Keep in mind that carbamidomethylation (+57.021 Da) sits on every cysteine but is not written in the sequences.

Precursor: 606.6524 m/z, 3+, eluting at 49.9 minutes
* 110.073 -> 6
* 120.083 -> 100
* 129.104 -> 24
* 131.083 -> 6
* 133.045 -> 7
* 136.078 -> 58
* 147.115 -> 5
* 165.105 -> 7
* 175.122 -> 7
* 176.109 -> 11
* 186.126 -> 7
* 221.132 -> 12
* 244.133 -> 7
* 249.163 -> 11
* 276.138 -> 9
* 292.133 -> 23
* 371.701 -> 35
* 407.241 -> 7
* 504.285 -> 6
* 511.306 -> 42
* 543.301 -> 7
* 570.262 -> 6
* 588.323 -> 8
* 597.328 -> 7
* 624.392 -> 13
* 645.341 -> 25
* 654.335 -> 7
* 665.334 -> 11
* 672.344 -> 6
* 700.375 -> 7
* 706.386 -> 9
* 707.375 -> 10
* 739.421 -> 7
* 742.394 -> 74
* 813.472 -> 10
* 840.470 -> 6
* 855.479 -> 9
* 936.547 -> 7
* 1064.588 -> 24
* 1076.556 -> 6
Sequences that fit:
1. GAYIEWDKLPGGGEGIR: fairly high
Mods: none | Calculated monoisotopic mass: 1816.9108 Da | Precursor mass error: +13.5 ppm | Intensity explained: 40% | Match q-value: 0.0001 | Measured neutral mass: 1816.935 Da | Residues whose order the peaks leave open: G1-Y3, E5-K8, G12-I16
Annotation: y1 175.122, y6 588.323, y7 645.341, y8 742.394, y8++ 371.701, y9 855.479, y13++ 707.375, b3 292.133, b9 1076.556, internal WDKL 543.301, Y immonium 136.078

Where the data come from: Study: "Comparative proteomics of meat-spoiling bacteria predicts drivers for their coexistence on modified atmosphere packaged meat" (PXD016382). Sample conditions: material: bacterial cells; medium: meat simulation medium; time: exponential growth phase. Proteolysis: trypsin. Setup: Q Exactive HF-X, HCD.